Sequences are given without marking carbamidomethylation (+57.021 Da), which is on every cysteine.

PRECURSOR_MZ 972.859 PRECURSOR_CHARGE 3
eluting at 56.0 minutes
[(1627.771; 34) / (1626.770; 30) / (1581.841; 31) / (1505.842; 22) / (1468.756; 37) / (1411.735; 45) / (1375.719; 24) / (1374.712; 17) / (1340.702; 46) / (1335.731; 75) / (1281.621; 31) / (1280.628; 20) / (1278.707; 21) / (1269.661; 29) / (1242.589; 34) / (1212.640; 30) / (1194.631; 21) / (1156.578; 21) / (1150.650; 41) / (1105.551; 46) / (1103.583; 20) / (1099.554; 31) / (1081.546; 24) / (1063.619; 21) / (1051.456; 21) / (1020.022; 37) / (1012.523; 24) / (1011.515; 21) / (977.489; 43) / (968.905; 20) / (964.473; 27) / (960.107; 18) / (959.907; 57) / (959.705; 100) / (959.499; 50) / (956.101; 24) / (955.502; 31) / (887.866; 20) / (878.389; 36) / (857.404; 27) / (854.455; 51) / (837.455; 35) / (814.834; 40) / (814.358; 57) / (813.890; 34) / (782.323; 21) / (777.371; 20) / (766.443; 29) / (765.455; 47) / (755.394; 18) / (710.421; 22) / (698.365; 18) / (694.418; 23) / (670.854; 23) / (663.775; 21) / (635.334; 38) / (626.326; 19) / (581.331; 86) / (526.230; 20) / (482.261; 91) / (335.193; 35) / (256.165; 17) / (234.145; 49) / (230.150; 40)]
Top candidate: ALAFTGHGVTGSLGAAGLGQSNAIAIVFTKS
Posterior probability: 0.99
Other candidates: none in contention
Formula: C130H210N36O40 | Calculated mass: 2915.5505 Da | Bonds covered: 22 of 30 | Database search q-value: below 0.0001 | Protein: Uncharacterized protein (FRAAL6191, Q0RCL0) | Taxon: Frankia alni | Precursor neutral mass: 2915.555 Da
Annotation:
m/z 234.145: y2
m/z 335.193: y3
m/z 482.261: y4
m/z 581.331: y5
m/z 694.418: y6
m/z 765.455: y7
m/z 1063.619: y10
m/z 1150.650: y11
m/z 1278.707: y12
m/z 1335.731: y13
m/z 1505.842: y15
m/z 256.165: b3
m/z 698.365: b7
m/z 854.455: b9
m/z 955.502: b10
m/z 1012.523: b11
m/z 1099.554: b12
m/z 1212.640: b13
m/z 1269.661: b14
m/z 635.334: b14++
m/z 1340.702: b15
m/z 670.854: b15++
m/z 1411.735: b16
m/z 1468.756: b17
m/z 1581.841: b18
m/z 1020.022: b23++
m/z 1081.546: b12-H2O
m/z 1194.631: b13-H2O
m/z 626.326: b14-H2O++
m/z 1011.515: b23-NH3++
m/z 230.150: int. TK

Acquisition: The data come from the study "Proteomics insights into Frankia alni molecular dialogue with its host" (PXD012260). The sample derives from Frankia alni ACN14a. Recorded for this sample: strain: ACN14a. Digest: trypsin. Instrument for these spectra: Q Exactive.